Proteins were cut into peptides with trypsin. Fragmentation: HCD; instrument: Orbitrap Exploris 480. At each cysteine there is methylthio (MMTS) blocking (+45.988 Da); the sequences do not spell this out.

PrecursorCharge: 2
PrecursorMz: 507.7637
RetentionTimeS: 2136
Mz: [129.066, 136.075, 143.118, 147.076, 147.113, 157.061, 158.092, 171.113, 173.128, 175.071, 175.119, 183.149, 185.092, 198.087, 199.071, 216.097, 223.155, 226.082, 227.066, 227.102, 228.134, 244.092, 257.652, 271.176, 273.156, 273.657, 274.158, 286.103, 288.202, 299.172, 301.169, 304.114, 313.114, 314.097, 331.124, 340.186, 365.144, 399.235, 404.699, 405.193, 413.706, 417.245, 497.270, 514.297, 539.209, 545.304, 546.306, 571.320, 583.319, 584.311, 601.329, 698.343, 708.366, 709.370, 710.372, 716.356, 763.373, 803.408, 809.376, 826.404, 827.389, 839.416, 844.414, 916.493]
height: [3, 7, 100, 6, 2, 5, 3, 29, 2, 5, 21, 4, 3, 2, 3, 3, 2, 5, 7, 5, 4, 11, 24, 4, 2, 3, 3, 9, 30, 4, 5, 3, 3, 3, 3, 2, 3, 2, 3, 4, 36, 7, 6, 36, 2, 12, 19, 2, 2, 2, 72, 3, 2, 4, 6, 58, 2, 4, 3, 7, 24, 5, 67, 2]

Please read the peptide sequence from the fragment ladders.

Converting the precursor at m/z 507.7637 (2+) to neutral mass gives 1013.513 Da.

y series from the C-terminal end, starting value H2O + H+ (19.018):
y1 175.119: +156.101 = R
y2 288.202: +113.083 = L/I
y3 417.245: +129.043 = E
y4 514.297: +97.052 = P
y5 601.329: +87.032 = S
y6 716.356: +115.027 = D
y7 844.414: +128.058 = Q
Gap from the last y ion to MH+: 170.11 = a mass that would fit A + V, or G + L/I

b series, reading in from the N-terminus, initial value a proton (1.007):
b2 171.113: +170.106 = a mass that would fit A + V, or G + L/I
b3 299.172: +128.059 = Q

Partial sequence: <gap 170.106>QDSPELR. I and L are not distinguished.

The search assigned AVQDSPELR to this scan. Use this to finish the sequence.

AV weighs 170.106, for the gap of 170.106.
The whole peptide comes to 1013.514 Da, against 1013.513 measured.

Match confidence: very strong, 99%
Fragment matches:
  175.119 y1 +R
  288.202 y2 +L
  417.245 y3 +E
  514.297 y4 +P
  257.652 y4 2+
  601.329 y5 +S
  301.169 y5 2+
  716.356 y6 +D
  844.414 y7 +Q
  171.113 b2 +AV
  299.172 b3 +Q
  158.092 y1-NH3
  399.235 y3-H2O
  497.270 y4-NH3
  583.319 y5-H2O
  698.343 y6-H2O
  826.404 y7-H2O
  827.389 y7-NH3
  413.706 y7-H2O 2+
  143.118 a2
  271.176 a3
  185.092 SP internal
  216.097 QD-CO internal
  227.102 PE internal
  228.134 VQ internal
  244.092 QD internal
  313.114 QDS-H2O internal
  331.124 QDS internal
  340.186 PEL internal